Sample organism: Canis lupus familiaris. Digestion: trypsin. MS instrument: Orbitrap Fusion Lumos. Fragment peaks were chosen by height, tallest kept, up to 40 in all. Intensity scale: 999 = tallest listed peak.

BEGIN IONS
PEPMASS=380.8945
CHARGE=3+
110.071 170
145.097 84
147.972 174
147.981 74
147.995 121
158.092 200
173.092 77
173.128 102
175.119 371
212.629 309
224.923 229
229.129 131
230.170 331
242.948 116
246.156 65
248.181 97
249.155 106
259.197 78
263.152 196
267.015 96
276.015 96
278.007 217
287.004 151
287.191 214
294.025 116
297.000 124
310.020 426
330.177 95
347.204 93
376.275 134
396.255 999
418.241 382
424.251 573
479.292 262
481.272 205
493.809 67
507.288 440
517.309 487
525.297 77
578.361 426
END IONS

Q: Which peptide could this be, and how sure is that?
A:
1) [TMT6plex]-GHTVVATAR (99%)

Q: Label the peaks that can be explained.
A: imm(H) 110.071; internal AT-CO 145.097; y1-NH3 158.092; internal AT 173.092; y1 175.119; b2²⁺ 212.629; y2-NH3 229.129; intact tag 230.170; y2 246.156; a1 259.197; b3²⁺ 263.152; b1 287.191; y3-NH3 330.177; y3 347.204; a2 396.255; y4 418.241; b2 424.251; b3-H2O 507.288; y5 517.309; b3 525.297

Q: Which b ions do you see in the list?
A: b1, b2 and b3.

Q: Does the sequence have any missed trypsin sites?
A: Missed sites: 0.